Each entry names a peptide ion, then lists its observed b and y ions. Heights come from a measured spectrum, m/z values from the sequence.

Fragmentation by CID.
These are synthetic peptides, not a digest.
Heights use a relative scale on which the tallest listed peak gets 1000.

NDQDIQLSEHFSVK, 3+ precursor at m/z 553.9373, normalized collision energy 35
230.077  90 b2
358.136  60 b3
373.695  10 y6++
417.211  140 y7++
473.163  140 b4
480.282  20 y4
537.783  260 y9++
586.247  20 b5
594.325  120 y10++
617.341  90 y5
651.838  610 y11++
707.815  310 b12++
714.305  20 b6
715.867  1000 y12++
746.383  20 y6
757.350  30 b13++
773.381  340 y13++
833.415  30 y7
946.499  20 y8

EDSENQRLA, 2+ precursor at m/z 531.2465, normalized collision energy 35
203.139  276 y2
245.077  103 b2
332.109  23 b3
359.240  701 y3
365.696  57 y6++
409.212  310 y7++
430.181  57 b7++
461.151  103 b4
466.725  80 y8++
486.723  1000 b8++
487.299  678 y4
575.194  46 b5
601.342  644 y5
703.253  69 b6
730.384  80 y6
817.416  310 y7
859.354  103 b7
932.443  138 y8

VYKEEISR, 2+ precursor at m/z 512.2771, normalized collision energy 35
175.119  20 y1
262.151  50 y2
263.139  100 b2
375.235  110 y3
381.705  1000 b6++
391.234  50 b3
462.743  540 y7++
504.278  570 y4
520.277  90 b4
633.320  780 y5
649.319  50 b5
761.415  610 y6
762.403  220 b6
849.435  10 b7
924.479  40 y7

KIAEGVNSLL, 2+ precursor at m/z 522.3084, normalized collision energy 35
242.186  40 b2
245.186  107 y2
313.223  187 b3
332.218  53 y3
400.219  187 b8++
446.261  387 y4
456.761  1000 b9++
499.287  147 b5
545.329  13 y5
598.356  707 b6
602.351  80 y6
712.399  160 b7
731.393  253 y7
799.431  413 b8
802.430  93 y8
912.515  720 b9

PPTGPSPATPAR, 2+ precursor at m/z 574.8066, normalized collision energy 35
175.119  50 y1
195.113  20 b2
296.160  50 b3
306.677  60 y6++
343.209  110 y3
353.182  70 b4
398.719  80 y8++
427.230  50 y9++
444.257  70 y4
450.235  10 b5
477.754  60 y10++
515.294  50 y5
526.280  1000 y11++
537.267  80 b6
612.346  360 y6
699.378  60 y7
705.357  50 b8
796.431  290 y8
806.404  120 b9
853.453  370 y9
954.500  250 y10
974.494  110 b11
1051.553  130 y11

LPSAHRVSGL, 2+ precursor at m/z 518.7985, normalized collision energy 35
211.144  30 b2
276.155  30 y3
298.176  20 b3
334.696  50 y6++
369.213  20 b4
370.214  30 y7++
375.224  10 y4
381.224  20 b7++
413.730  140 y8++
424.741  50 b8++
453.251  470 b9++
462.257  1000 y9++
506.272  30 b5
531.325  70 y5
662.373  20 b6
668.384  140 y6
739.421  70 y7
761.442  40 b7
826.453  190 y8
905.495  10 b9
923.506  30 y9

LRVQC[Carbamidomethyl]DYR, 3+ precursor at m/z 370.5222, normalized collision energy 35
169.595  20 y2++
175.119  150 y1
185.134  50 b3++
249.163  480 b4++
270.192  410 b2
307.124  520 y4++
329.179  740 b5++
338.182  900 y2
386.692  420 b6++
420.687  290 y6++
453.209  1000 y3
468.224  90 b7++
497.319  330 b4
498.738  250 y7++
613.240  620 y4
657.350  20 b5

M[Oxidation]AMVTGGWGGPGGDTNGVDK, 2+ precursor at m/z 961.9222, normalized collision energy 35
787.366  333 y17++
850.359  666 b8
852.886  333 y18++
1016.464  333 y11
1073.486  1000 y12
1373.608  666 y15
1474.656  1000 y16

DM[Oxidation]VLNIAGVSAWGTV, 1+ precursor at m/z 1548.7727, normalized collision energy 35
475.222  10 b4
620.304  20 y6
702.349  30 b6
719.372  30 y7
773.386  80 b7
776.394  100 y8
847.431  140 y9
929.476  660 b9
960.515  20 y10
1016.508  130 b10
1074.558  40 y11
1087.545  190 b11
1187.642  50 y12
1273.625  1000 b12
1286.710  10 y13
1330.646  200 b13
1431.694  360 b14

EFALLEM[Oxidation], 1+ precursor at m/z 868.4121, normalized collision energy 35
277.118  60 b2
295.096  150 y2
348.155  50 b3
408.180  370 y3
461.239  260 b4
521.264  430 y4
574.324  780 b5
592.301  220 y5
703.366  1000 b6
739.370  20 y6